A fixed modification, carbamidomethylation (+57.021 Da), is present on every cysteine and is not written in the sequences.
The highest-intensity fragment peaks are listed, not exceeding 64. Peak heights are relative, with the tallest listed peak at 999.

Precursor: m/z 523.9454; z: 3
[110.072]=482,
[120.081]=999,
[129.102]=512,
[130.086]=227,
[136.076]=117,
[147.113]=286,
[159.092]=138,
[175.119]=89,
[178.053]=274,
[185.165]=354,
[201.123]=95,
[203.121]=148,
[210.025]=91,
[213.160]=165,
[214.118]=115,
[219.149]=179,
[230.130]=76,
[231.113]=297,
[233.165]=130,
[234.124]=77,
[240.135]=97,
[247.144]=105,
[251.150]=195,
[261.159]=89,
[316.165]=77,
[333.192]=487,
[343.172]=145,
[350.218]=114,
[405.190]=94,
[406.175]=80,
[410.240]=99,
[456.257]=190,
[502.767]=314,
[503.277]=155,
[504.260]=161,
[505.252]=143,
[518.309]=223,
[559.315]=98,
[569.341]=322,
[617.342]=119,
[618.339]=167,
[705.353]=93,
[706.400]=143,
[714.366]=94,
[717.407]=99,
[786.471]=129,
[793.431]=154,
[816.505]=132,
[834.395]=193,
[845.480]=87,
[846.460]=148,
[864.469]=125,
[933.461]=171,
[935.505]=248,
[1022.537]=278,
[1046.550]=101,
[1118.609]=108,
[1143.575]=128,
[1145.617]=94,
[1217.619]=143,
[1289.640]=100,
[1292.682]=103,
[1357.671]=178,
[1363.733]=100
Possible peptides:
* LVVDTGMHVLGWSR (90%)
Formula: C70H112N20O19S
Precursor mass error: +0.7 ppm
Measured neutral mass: 1568.814 Da
Residues whose order the peaks leave open: L1-V2, V3-D4, T5-H8, G11-S13
Labelled peaks: 110.072 (Imm-H); 185.165 (a2); 1357.671 (y12); 618.339 (y5); 213.160 (b2); 505.252 (y4); 159.092 (Imm-W); 1143.575 (y10); 717.407 (y6); 175.119 (y1)

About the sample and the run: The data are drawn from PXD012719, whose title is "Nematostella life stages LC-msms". The sample under study is from Nematostella vectensis. The digestion used trypsin. Recorded on Q Exactive. Fragments with a clear isotope pattern were recalculated as singly charged ions.